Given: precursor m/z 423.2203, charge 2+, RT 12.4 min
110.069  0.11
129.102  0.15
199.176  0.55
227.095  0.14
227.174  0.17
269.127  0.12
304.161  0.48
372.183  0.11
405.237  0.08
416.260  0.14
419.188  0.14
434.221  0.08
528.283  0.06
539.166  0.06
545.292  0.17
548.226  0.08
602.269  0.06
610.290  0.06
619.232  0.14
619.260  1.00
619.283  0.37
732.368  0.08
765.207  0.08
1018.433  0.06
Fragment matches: [(304.16, "y2+ +ER"), (419.19, "y3+ +D"), (548.23, "y4+ +E"), (619.26, "y5+ +A"), (227.17, "b2+ +LI"), (199.18, "a2+")]
Hits: {"LIAEDER": "98%"}
PTMs: none | Formula: C35H60N10O14 | Precursor mass error: -3.5 ppm | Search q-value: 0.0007 | Observed mass: 844.426 Da | Residues the ladder does not order: E6-R7

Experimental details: The study checks expression of a recombinant fusion protein (MPB70 C-terminal region with the SARS-CoV-2 spike receptor-binding domain) in Mycobacterium bovis BCG. Culture filtrate and cell lysate of parental BCG and recombinant BCG 70C-RBD were separated by SDS-PAGE, and bands near 40 and 60 kDa were analysed by LC-MS/MS. Proteins were proteolysed with trypsin. The mass spectrometer used for acquisition was TripleTOF 5600.